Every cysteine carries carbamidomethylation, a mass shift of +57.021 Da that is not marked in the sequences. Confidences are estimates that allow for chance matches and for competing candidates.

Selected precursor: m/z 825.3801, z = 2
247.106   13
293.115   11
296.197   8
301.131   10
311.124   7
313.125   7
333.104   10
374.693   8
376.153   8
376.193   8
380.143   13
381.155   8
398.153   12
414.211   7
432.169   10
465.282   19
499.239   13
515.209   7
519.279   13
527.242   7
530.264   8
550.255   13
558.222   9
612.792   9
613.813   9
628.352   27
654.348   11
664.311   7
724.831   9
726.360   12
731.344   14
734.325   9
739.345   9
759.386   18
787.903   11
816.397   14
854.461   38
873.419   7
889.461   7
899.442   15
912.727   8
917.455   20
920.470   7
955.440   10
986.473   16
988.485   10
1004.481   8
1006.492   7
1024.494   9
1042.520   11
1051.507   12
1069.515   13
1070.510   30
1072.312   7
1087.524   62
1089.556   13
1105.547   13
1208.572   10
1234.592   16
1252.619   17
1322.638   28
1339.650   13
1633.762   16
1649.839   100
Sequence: TILHYMGTSTFSEY
Posterior probability: 99%
Calculated mass: 1648.7443 Da | Cleavages seen: 9 of 13 | Taxon: Homo sapiens | Observed mass: 1648.746 Da | Specificity: one end was not made by the enzyme | Order not fixed by the main ion series: T1-H4, E13-Y14
Explained peaks:
247.106   13 <n/a>
293.115   11 <y2-H2O+>
296.197   8 <n/a>
301.131   10 <n/a>
311.124   7 <y2+>
313.125   7 <n/a>
333.104   10 <n/a>
374.693   8 <n/a>
376.153   8 <n/a>
376.193   8 <n/a>
380.143   13 <y3-H2O+>
381.155   8 <n/a>
398.153   12 <y3+>
414.211   7 <internal-LHY>
432.169   10 <internal-HYM>
465.282   19 <b4+>
499.239   13 <n/a>
515.209   7 <n/a>
519.279   13 <n/a>
527.242   7 <n/a>
530.264   8 <n/a>
550.255   13 <n/a>
558.222   9 <n/a>
612.792   9 <n/a>
613.813   9 <n/a>
628.352   27 <b5+>
654.348   11 <n/a>
664.311   7 <n/a>
724.831   9 <n/a>
726.360   12 <n/a>
731.344   14 <n/a>
734.325   9 <n/a>
739.345   9 <n/a>
759.386   18 <b6+>
787.903   11 <n/a>
816.397   14 <b7+>
854.461   38 <n/a>
873.419   7 <n/a>
889.461   7 <a8+>
899.442   15 <b8-H2O+>
912.727   8 <n/a>
917.455   20 <b8+>
920.470   7 <n/a>
955.440   10 <n/a>
986.473   16 <b9-H2O+>
988.485   10 <n/a>
1004.481   8 <b9+>
1006.492   7 <n/a>
1024.494   9 <n/a>
1042.520   11 <n/a>
1051.507   12 <n/a>
1069.515   13 <n/a>
1070.510   30 <n/a>
1072.312   7 <n/a>
1087.524   62 <b10-H2O+>
1089.556   13 <n/a>
1105.547   13 <b10+>
1208.572   10 <n/a>
1234.592   16 <b11-H2O+>
1252.619   17 <b11+>
1322.638   28 <n/a>
1339.650   13 <b12+>
1633.762   16 <n/a>
1649.839   100 <n/a>

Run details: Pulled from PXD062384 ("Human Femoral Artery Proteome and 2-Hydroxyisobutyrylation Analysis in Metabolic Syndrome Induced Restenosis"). The sample was prepared from Homo sapiens. Proteins were digested with trypsin. MS instrument: timsTOF Pro. The software merged each recognised isotope cluster into one peak at charge 1.